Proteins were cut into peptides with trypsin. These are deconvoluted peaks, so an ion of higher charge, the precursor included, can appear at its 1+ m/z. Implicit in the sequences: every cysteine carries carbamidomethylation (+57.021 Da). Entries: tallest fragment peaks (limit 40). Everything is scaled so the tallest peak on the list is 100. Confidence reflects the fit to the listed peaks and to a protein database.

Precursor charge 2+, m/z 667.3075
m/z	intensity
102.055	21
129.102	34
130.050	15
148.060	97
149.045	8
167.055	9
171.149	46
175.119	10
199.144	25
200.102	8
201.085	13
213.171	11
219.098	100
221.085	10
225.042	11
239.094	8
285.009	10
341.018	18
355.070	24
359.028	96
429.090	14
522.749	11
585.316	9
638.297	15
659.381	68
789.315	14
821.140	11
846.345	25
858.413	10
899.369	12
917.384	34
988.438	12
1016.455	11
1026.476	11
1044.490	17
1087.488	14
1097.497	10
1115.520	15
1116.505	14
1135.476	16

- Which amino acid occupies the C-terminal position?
  Glutamate, E.

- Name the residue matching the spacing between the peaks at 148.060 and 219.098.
  Between the peaks lies a gap of 71.038, matching alanine (A), for which the residue mass is 71.037.

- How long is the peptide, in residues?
  13 residues in total.

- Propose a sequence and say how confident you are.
  VVKEEGSEEGAAE
Match confidence: almost certain
Other possibilities: none found

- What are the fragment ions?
  * 148.060 = y(1)
* 219.098 = y(2)
* 1135.476 = y(11)
* 199.144 = b(2)
* 585.316 = b(5)
* 858.413 = b(8)
* 1044.490 = b(10)
* 522.749 = b(10)++
* 1115.520 = b(11)
* 130.050 = y(1)-H2O
* 201.085 = y(2)-H2O
* 1026.476 = b(10)-H2O
* 1097.497 = b(11)-H2O
* 171.149 = a(2)
* 200.102 = internal-GAA
* 102.055 = immonium E